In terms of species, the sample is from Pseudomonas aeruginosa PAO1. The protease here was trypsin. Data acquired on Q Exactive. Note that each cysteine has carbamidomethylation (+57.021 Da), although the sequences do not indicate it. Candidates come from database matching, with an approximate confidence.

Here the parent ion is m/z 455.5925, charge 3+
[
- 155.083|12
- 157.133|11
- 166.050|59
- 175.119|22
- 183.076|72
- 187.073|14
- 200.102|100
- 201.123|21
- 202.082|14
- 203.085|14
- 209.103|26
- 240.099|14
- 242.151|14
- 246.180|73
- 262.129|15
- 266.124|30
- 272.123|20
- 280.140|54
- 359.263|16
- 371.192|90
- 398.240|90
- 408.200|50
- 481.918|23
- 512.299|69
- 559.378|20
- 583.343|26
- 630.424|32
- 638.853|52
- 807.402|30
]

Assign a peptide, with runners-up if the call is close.
AQAAHQQASLLVK - almost certain

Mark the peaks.
183.08 -> b2-NH3, 200.10 -> b2, 201.12 -> internal SL, 209.10 -> internal AH, 246.18 -> y2, 266.12 -> internal HQ, 280.14 -> internal AAH, 359.26 -> y3, 408.20 -> internal QAAH, 512.30 -> y9^2+, 559.38 -> y5, 583.34 -> y11^2+, 630.42 -> y6, 638.85 -> y12-NH3^2+

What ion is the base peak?
The identity of the m/z 200.102 peak is b2: the first 2 residues (AQ), charge 1+.

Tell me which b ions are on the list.
b2.

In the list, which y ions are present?
y2, y3, y5, y6, y9 and y11.

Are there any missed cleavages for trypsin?
None present.